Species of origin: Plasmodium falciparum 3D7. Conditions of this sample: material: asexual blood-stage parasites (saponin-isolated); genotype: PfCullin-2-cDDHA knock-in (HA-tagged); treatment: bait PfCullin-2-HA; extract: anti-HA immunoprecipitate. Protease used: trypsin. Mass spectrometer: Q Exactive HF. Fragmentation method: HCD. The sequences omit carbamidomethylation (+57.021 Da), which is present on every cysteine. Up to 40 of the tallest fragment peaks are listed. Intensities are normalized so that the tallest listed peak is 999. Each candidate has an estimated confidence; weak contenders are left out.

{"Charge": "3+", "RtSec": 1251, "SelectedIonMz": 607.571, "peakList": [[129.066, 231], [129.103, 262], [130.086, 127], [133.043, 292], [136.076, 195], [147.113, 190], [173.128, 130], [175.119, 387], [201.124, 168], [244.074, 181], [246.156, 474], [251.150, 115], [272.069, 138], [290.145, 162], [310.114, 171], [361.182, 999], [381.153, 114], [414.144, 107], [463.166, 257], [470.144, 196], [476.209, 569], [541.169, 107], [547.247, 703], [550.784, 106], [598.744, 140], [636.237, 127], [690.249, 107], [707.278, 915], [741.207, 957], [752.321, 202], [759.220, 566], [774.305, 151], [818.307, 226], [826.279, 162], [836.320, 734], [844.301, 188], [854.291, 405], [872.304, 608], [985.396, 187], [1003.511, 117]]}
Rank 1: ECCHGDLLECADDRA
Posterior probability: 99%
Modified residues: only the fixed ones; Theoretical neutral mass: 1819.6924 Da; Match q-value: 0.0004; Observed mass: 1819.691 Da; Cleavage: one end was not made by the enzyme
Peaks accounted for:
imm. C(cam) 133.043
y2 246.156
b2-H2O 272.069
internal HGD 310.114
y3 361.182
internal CHGD 470.144
y4 476.209
y5 547.247
y6-NH3 690.249
y6 707.278
b6-H2O 741.207
b6 759.220
y7-H2O 818.307
y7 836.320
b7-H2O 854.291
b7 872.304
b8 985.396